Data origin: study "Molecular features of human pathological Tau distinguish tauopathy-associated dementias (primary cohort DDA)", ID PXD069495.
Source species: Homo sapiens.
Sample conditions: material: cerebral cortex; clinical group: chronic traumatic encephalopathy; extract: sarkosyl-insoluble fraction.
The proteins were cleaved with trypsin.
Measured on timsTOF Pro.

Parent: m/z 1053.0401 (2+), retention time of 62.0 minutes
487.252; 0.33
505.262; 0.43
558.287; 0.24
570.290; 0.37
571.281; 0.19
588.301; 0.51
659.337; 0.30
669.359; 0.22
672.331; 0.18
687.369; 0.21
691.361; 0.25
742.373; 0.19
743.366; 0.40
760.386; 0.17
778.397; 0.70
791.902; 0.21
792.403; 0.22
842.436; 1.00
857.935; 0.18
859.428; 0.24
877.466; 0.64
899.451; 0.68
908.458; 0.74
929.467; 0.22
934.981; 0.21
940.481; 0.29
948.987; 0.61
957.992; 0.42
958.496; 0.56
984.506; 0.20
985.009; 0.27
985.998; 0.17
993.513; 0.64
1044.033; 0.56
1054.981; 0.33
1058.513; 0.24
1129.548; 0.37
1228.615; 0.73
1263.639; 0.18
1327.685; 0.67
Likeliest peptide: TKEQANAVSEAVVSSVNTVAT (0.99)
Formula: C87H149N25O35 | Calculated mass: 2104.0648 Da | Mass error: +0.4 ppm | Explained intensity: 80% | Bond coverage: 16 of 20 | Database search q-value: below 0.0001 | Taxon: Homo sapiens | Observed mass: 2104.066 Da
Peak assignments: 487.252 (b4+) | 505.262 (y5+) | 558.287 (b5+) | 672.331 (b6+) | 691.361 (y7+) | 742.373 (b15-H2O++) | 743.366 (b7+) | 760.386 (y8-H2O+) | 778.397 (y8+) | 791.902 (b16-H2O++) | 792.403 (b16-NH3++) | 842.436 (b8+) | 857.935 (b17++) | 877.466 (y9+) | 899.451 (b18-H2O++) | 908.458 (b18++) | 929.467 (b9+) | 948.987 (b19-H2O++) | 957.992 (b19++) | 958.496 (b19++ isotope) | 984.506 (b20-H2O++) | 985.009 (b20-H2O++ isotope) | 993.513 (b20++) | 1044.033 (precursor-H2O++) | 1058.513 (b10+) | 1129.548 (b11+) | 1228.615 (b12+) | 1263.639 (y13+) | 1327.685 (b13+)